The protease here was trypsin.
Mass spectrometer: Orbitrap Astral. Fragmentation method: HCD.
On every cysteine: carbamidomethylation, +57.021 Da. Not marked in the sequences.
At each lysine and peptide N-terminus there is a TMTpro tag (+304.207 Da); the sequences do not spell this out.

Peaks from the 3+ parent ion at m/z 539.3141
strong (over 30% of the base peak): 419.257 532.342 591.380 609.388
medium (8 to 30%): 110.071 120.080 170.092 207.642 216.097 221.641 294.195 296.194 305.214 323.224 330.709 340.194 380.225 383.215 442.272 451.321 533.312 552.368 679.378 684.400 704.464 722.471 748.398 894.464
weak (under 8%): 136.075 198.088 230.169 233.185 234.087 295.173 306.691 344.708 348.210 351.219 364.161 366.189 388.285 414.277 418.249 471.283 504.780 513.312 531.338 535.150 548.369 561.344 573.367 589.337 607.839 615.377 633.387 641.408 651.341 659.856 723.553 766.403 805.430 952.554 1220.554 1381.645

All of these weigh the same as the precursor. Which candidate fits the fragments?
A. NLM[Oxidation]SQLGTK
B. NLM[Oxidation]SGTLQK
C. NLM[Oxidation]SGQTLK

It's A: NLM[Oxidation]SQLGTK. Matching b and y ions: 9 for A, 5 for B and 5 for C.

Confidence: almost certain
Marked peaks: SQ-H2O internal = 198.088; SQ internal = 216.097; y3-H2O²⁺ = 296.194; whole tag = 305.214; b1 = 419.257; y1 = 451.321; b2 = 532.342; precursor-H2O³⁺ = 533.312; y2 = 552.368; y3-H2O = 591.380; y3 = 609.388; b3-CH4SO = 615.377; b3 = 679.378; y4-H2O = 704.464; y4 = 722.471; b4-H2O = 748.398; b4 = 766.403; b5 = 894.464